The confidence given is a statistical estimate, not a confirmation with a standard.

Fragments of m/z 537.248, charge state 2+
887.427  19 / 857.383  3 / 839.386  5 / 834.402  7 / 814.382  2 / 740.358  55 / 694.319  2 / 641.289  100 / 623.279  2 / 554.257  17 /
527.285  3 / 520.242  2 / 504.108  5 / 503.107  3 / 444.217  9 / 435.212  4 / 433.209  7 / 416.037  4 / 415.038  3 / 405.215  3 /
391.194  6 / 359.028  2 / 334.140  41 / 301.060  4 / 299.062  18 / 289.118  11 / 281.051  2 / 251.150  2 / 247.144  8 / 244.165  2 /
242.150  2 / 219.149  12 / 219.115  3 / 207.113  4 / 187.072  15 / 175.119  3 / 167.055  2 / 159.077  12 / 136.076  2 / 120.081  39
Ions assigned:
m/z 175.119: y1
m/z 391.194: y3
m/z 554.257: y4
m/z 641.289: y5
m/z 740.358: y6
m/z 887.427: y7
m/z 444.217: y7++
m/z 187.072: b2
m/z 334.140: b3
m/z 433.209: b4
m/z 520.242: b5
m/z 623.279: y5-H2O
m/z 435.212: y7-H2O++
m/z 159.077: a2
m/z 405.215: a4
m/z 219.115: int. AF
m/z 219.149: int. FV-CO
m/z 247.144: int. FV
m/z 120.081: imm. F
m/z 136.076: imm. Y
Best candidate: DAFVSYSER [99%]
Modified residues: none
Chemical formula: C47H68N12O17
Intensity explained: 80%
Measured neutral mass: 1072.481 Da
Residues the ladder does not order: D1-A2, S7-E8

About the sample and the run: Sampled organism(s): Homo sapiens. Fragmentation type: HCD.